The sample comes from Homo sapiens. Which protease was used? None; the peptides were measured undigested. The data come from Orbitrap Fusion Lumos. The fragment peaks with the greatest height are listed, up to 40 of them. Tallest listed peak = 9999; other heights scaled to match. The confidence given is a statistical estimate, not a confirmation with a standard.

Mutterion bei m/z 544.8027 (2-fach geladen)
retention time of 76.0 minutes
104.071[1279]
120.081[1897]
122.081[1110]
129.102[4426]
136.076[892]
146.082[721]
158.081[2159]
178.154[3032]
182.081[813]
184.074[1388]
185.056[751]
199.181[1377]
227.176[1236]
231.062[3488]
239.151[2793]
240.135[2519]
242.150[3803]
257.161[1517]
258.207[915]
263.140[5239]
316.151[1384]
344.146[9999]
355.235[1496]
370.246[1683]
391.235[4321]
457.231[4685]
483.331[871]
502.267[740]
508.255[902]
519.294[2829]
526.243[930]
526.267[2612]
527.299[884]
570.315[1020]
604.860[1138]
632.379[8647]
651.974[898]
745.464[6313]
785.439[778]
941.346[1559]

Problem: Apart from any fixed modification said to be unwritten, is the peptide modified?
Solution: No reportable modification.

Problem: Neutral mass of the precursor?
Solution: 1087.591 Da. Working: subtract the proton mass 1.00728 from the m/z, then multiply by 2.

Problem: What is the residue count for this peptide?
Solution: 9 residues long.

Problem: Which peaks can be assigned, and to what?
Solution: y2 +PF (263.140), y3 +K (391.235), y4 +Q (519.294), y5 +L (632.379), y6 +L (745.464), b2 +DD (231.062), b3 +L (344.146), b4 +L (457.231), b5 +L (570.315), y4-NH3 (502.267), a3 (316.151), internal-LL-CO (199.181), internal-LL (227.176), internal-LQ (242.150), internal-QK (257.161), internal-LLQ (355.235), internal-LQK (370.246), internal-LLQK (483.331), immonium F (120.081)

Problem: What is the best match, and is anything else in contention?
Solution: DDLLLQKPF (almost certain)

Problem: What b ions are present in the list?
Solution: b2, b3, b4 and b5.

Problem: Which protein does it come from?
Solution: Protein FRA10AC1 (FRA10AC1, Q70Z53), residues 30 to 38.